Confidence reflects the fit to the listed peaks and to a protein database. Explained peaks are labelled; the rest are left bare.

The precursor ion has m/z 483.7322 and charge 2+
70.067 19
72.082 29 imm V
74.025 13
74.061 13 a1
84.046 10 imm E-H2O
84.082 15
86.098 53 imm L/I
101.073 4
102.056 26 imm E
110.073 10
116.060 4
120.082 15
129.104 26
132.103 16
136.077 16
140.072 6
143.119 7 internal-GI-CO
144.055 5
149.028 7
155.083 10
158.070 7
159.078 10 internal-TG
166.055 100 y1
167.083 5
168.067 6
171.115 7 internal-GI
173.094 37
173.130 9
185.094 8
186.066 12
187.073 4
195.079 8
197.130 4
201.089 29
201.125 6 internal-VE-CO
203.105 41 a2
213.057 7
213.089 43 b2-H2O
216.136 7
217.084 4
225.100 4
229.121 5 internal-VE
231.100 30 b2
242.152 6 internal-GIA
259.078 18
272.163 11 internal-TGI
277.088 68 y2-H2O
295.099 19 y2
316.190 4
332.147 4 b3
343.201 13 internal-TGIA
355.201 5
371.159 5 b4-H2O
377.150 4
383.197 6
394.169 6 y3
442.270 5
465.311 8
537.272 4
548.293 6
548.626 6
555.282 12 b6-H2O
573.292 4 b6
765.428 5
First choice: TETGIAVEM(+15.99), probability 50%; or TETGLAVEM(+15.99), probability 50%
These differ only by I and L, which have the same mass.
Measured neutral mass: 965.450 Da

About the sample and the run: Sample source (organism): Homo sapiens. Experimental condition: strain: HAP1; material: cultured cells; extract: HLA class I immunopeptides (W6/32 immunoprecipitation). No protease was used to prepare these peptides. Instrument = Q Exactive HF; fragmentation = HCD.